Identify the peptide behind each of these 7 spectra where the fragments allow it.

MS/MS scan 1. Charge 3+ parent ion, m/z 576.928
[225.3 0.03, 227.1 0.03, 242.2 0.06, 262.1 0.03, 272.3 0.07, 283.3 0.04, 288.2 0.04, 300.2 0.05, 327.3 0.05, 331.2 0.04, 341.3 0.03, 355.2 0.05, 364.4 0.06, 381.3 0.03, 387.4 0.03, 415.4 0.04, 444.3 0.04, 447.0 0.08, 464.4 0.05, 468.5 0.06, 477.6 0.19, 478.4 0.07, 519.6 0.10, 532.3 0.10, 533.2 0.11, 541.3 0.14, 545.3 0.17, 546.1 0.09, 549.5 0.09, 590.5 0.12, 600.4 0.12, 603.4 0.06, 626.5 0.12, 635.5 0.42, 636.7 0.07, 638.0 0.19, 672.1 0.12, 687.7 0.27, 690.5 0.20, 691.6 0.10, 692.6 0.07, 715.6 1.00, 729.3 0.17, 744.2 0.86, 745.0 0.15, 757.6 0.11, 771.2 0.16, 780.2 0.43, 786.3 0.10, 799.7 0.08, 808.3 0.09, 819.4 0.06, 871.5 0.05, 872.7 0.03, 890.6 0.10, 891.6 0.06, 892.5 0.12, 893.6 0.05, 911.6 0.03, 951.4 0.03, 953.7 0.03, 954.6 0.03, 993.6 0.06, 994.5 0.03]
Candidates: {"IE[+57.0215]SYWTYEVC[+57.0215]HGK": "40%", "[+57.0215]-IESYWTYEVC[+57.0215]HGK": "30%"}
Labelled peaks for the leading candidate: 715.6 y11++, 477.6 y11+++, 729.3 y6, 590.5 y9++, 892.5 y7, 600.4 y5, 672.1 y10++, 532.3 b4-H2O, 808.3 y12++, 447.0 y7++, 272.3 a2, 819.4 b6-H2O, 993.6 y8, 893.6 y7 13C, 300.2 b2, 994.5 y8 13C, 387.4 b3, 341.3 y3

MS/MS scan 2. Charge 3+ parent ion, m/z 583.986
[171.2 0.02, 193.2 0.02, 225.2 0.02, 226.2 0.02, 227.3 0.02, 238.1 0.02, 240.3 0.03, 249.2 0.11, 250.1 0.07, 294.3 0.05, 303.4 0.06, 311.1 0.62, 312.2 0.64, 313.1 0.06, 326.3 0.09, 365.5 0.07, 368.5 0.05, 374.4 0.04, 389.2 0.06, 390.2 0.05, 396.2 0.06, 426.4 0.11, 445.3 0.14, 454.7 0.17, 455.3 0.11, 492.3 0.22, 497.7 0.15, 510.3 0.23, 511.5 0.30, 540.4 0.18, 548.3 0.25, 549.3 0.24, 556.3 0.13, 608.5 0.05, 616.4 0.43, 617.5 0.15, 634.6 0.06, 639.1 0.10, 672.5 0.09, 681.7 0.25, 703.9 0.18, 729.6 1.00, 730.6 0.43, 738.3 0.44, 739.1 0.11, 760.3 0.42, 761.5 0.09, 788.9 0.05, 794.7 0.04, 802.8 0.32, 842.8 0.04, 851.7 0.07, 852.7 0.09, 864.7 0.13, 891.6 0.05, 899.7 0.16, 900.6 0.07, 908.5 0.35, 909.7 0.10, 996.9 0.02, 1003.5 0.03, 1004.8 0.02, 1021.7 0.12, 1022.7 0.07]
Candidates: {"[+42.0106]-LFAAYNEGIINLLEK": "85%"}
Labelled peaks: 729.6 y6, 738.3 b13++, 616.4 y5, 730.6 y6 13C, 908.5 b8, 802.8 b14++, 511.5 b9++, 681.7 b12++, 454.7 b8++, 899.7 y8, 617.5 y5 13C, 445.3 b4, 1021.7 b9, 426.4 b7++, 909.7 b8 13C, 672.5 b12-H2O++, 900.6 y8 13C, 851.7 b7, 365.5 y6++, 1022.7 b9 13C, 389.2 y3, 303.4 b2, 608.5 b5, 891.6 b8-NH3, 374.4 b3, 842.8 y7

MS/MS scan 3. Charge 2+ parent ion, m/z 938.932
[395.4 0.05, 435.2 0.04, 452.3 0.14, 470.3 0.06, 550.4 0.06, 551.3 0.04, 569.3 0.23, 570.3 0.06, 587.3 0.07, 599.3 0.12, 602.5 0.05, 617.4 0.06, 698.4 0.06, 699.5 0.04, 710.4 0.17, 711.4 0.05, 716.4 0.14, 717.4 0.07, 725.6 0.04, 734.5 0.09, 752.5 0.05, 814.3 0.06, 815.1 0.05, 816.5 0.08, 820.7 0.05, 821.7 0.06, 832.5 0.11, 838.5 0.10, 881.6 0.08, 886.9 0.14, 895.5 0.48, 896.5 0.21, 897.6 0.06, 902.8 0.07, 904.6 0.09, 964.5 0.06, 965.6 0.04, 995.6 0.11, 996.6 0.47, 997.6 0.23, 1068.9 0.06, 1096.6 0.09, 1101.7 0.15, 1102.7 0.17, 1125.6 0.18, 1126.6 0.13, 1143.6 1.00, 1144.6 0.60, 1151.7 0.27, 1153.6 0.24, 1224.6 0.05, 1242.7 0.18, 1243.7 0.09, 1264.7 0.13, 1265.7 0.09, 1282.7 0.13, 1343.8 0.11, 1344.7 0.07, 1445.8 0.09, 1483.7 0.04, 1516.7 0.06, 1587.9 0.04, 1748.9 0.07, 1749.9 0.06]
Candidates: {"FSEST[-18.0106]TVFTGQC[+57.0215]FIDR": "35%", "FSES[-18.0106]TTVFTGQC[+57.0215]FIDR": "25%", "FS[-18.0106]ESTTVFTGQC[+57.0215]FIDR": "15%", "FSE[-18.0106]STTVFTGQC[+57.0215]FIDR": "5%"}
Labelled peaks for the leading candidate: 1143.6 y9, 1144.6 y9 13C, 895.5 y7, 996.6 y8, 997.6 y8 13C, 896.5 y7 13C, 1125.6 y9-H2O, 1242.7 y10, 710.4 y5, 716.4 b7-H2O, 1343.8 y11, 838.5 y6, 1243.7 y10 13C, 734.5 b7, 881.6 b8, 1344.7 y11 13C, 617.4 b6-H2O, 964.5 b9-H2O, 550.4 y4, 1224.6 y10-H2O, 711.4 y5 13C, 965.6 b9-H2O 13C, 1587.9 b14

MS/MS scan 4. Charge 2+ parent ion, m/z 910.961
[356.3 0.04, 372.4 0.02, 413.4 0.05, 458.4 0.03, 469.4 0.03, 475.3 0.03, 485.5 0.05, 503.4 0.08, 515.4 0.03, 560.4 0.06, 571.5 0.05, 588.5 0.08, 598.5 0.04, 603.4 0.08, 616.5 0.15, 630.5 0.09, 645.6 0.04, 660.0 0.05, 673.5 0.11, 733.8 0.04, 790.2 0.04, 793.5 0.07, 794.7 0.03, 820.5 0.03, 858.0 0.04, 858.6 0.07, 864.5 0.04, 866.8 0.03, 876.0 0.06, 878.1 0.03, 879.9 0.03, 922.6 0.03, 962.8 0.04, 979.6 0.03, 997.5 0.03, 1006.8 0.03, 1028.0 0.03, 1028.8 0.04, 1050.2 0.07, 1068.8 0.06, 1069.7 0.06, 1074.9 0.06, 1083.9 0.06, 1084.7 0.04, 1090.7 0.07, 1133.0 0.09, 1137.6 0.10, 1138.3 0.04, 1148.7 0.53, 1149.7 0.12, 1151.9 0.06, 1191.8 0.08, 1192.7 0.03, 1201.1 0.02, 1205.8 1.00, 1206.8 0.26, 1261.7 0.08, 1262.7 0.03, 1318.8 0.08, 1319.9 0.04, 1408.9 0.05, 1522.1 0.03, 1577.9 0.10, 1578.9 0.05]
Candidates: {"LELFLPEE[+57.0215]YPM[+15.9949]AAPK": "40%", "LELFLPE[+57.0215]EYPM[+15.9949]AAPK": "30%"}
Labelled peaks for the leading candidate: 1205.8 y10, 1206.8 y10 13C, 616.5 b5, 1577.9 b13, 630.5 y6, 1318.8 y11, 603.4 y10++, 1191.8 b9, 503.4 b4, 588.5 a5, 793.5 y7, 1090.7 y9-H2O, 660.0 y11++, 485.5 b4-H2O, 356.3 b3, 1028.8 b8, 598.5 b5-H2O, 790.2 y13++, 1319.9 y11 13C, 979.6 y8, 1192.7 b9 13C, 515.4 y5-H2O, 794.7 y7 13C

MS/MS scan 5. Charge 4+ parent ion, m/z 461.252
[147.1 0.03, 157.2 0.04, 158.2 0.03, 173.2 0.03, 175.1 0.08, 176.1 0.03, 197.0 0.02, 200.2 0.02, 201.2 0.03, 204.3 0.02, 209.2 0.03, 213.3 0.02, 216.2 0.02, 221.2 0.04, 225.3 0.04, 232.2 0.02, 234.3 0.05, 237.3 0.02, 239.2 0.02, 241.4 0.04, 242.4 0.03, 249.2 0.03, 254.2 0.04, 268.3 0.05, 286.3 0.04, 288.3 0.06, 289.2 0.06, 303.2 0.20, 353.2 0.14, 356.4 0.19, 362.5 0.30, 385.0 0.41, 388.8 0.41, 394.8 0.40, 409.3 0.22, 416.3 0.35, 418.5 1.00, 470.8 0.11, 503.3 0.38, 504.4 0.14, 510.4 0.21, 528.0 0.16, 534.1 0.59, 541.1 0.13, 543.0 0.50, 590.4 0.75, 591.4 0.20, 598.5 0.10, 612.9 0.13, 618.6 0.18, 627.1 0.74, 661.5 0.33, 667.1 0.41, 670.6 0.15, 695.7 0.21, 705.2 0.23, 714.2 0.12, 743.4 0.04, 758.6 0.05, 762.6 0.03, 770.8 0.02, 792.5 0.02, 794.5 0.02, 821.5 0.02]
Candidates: {"[+57.0215]-RPAQPHRPSPASSLQR": "50%", "RPAQPH[+57.0215]RPSPASSLQR": "15%"}
Labelled peaks for the leading candidate: 418.5 b11+++, 590.4 y5, 627.1 b11++, 534.1 b9-H2O++, 543.0 b9++, 667.1 y12++, 394.8 b10+++, 503.3 y4, 416.3 y3, 661.5 y6, 362.5 b9+++, 705.2 b13-H2O++, 510.4 b4, 303.2 y2, 618.6 y11++, 670.6 b12++, 504.4 y4 13C, 541.1 y10-H2O++, 714.2 b13++, 175.1 y1, 758.6 y7, 286.3 y2-NH3, 157.2 y1-H2O

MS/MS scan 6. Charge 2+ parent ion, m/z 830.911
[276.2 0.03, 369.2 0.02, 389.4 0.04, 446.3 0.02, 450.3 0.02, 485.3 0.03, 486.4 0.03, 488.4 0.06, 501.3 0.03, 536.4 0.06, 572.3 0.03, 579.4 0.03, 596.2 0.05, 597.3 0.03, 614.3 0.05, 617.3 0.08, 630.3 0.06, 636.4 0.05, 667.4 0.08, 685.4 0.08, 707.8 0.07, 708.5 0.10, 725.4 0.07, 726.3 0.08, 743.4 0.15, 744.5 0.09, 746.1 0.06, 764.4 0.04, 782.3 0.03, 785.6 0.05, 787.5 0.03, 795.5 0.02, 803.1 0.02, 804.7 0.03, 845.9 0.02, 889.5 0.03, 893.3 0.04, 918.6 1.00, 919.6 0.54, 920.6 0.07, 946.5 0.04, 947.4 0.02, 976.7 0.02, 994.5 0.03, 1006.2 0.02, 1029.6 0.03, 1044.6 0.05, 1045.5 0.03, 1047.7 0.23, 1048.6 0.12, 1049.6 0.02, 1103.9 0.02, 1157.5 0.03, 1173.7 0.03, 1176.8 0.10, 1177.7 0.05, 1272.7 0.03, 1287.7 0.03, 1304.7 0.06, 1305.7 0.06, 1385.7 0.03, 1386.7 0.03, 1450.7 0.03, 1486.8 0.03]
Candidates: {"IN[+0.9840]QQEEPGFEVITR": "60%", "INQ[+0.9840]QEEPGFEVITR": "25%", "INQQ[+0.9840]EEPGFEVITR": "10%"}
Labelled peaks for the leading candidate: 918.6 y8, 919.6 y8 13C, 1047.7 y9, 743.4 b6, 1048.6 y9 13C, 1176.8 y10, 744.5 b6 13C, 617.3 y5, 726.3 b6-NH3, 725.4 b6-H2O, 488.4 y4, 1304.7 y11, 1177.7 y10 13C, 1044.6 b9, 614.3 b5, 389.4 y3, 764.4 y6, 485.3 b4, 1386.7 b12 13C, 1272.7 b11, 1029.6 y9-H2O, 1385.7 b12, 1045.5 b9 13C, 276.2 y2, 1287.7 y11-NH3, 1486.8 b13, 1173.7 b10

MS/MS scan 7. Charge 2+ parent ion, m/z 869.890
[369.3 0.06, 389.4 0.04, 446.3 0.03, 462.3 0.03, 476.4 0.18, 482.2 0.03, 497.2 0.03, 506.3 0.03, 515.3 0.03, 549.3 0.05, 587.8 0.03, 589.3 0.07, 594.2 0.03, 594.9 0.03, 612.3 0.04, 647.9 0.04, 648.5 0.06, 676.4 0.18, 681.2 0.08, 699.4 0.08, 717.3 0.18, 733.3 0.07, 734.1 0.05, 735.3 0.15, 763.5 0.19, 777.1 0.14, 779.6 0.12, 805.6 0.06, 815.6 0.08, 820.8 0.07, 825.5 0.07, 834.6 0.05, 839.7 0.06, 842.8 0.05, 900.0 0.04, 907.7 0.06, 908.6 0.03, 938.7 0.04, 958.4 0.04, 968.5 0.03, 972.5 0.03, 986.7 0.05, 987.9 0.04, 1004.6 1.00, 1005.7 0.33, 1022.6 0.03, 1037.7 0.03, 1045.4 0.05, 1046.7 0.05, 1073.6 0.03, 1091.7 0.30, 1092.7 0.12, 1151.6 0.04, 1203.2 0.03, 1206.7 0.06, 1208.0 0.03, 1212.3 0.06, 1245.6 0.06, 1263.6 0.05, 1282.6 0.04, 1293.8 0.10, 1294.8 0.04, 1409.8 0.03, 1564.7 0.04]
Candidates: {"[+42.0106]-GSSGDSDSPGSSSLSLTR": "80%"}
Labelled peaks: 1004.6 y10, 1005.7 y10 13C, 1091.7 y11, 763.5 y7, 717.3 b8-H2O, 476.4 y4, 676.4 y6, 735.3 b8, 777.1 y16++, 1092.7 y11 13C, 1293.8 y13, 589.3 y5, 907.7 y9, 1245.6 b14-H2O, 1206.7 y12, 1045.4 b12-H2O, 986.7 y10-H2O, 1263.6 b14, 389.4 y3, 1294.8 y13 13C, 1564.7 b17, 987.9 y10-H2O 13C, 958.4 b11-H2O, 1073.6 y11-H2O, 446.3 b5, 515.3 b6-H2O, 908.6 y9 13C

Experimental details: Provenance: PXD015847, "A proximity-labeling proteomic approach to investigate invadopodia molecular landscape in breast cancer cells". The analysed material came from Homo sapiens. The enzyme used for digestion was trypsin. MS used: LTQ Orbitrap Velos. Expect fragment mass errors of up to 0.5 m/z.